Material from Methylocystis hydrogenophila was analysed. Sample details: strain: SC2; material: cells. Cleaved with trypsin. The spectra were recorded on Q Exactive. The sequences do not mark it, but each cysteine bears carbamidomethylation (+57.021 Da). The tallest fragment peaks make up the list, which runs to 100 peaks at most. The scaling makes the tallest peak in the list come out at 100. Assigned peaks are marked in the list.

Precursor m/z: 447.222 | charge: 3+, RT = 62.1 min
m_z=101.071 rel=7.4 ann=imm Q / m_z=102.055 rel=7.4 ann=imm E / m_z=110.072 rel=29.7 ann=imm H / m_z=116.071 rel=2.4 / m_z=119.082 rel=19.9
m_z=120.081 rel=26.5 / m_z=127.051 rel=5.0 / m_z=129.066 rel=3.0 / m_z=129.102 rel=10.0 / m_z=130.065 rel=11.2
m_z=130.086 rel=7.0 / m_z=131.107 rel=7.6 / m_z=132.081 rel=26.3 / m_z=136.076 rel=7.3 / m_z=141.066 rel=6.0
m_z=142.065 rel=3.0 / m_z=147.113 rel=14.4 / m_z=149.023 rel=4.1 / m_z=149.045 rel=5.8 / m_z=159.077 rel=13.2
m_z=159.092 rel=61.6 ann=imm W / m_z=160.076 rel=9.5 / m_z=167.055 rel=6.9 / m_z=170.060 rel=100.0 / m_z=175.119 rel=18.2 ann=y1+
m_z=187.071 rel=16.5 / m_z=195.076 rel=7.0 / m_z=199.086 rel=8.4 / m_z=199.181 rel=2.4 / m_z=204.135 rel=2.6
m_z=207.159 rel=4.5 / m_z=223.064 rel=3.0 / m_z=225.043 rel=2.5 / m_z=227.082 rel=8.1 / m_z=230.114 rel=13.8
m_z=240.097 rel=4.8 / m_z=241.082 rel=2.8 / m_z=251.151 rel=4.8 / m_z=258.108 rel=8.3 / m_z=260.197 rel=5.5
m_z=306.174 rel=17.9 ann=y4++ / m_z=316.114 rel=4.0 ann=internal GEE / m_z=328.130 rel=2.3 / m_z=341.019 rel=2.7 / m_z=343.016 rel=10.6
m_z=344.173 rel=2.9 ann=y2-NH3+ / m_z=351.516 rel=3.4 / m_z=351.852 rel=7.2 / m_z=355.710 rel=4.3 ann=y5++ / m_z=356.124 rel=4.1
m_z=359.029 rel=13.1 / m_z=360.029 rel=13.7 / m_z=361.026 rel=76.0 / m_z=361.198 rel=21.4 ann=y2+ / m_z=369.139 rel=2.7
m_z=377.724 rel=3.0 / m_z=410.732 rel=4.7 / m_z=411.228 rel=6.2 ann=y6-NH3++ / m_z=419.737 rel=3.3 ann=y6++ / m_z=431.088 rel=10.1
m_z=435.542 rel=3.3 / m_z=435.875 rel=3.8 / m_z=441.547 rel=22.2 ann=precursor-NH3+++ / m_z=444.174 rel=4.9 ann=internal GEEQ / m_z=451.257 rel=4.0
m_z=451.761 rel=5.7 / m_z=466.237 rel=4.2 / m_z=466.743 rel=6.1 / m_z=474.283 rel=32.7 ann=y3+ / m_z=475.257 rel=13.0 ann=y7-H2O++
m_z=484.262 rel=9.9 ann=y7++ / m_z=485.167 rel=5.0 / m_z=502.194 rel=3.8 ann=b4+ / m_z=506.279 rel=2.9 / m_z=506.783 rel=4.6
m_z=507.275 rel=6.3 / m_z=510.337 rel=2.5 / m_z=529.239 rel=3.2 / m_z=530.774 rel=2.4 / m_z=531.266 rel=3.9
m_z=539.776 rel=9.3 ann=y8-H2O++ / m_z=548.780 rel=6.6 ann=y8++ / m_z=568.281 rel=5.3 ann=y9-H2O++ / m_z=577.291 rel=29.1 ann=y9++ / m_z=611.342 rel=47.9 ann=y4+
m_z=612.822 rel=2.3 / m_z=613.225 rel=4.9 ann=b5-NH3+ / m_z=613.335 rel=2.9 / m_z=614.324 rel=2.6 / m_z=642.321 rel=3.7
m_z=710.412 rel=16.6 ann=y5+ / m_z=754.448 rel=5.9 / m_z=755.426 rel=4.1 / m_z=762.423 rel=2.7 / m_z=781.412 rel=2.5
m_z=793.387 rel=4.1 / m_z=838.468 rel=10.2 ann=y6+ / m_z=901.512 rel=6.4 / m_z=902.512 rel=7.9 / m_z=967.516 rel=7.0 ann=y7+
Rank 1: WGEEQVHLWR
Reliability: 99%
Modifications: none
Chemical formula: C62H86N18O16
Monoisotopic mass: 1338.6469 Da
Cleavages seen: 9 of 9
From protein: 2,3-bisphosphoglycerate-dependent phosphoglycerate mutase (gpmA, A0ABX6EDL8)
Measured neutral mass: 1338.644 Da
Order taken from the database: none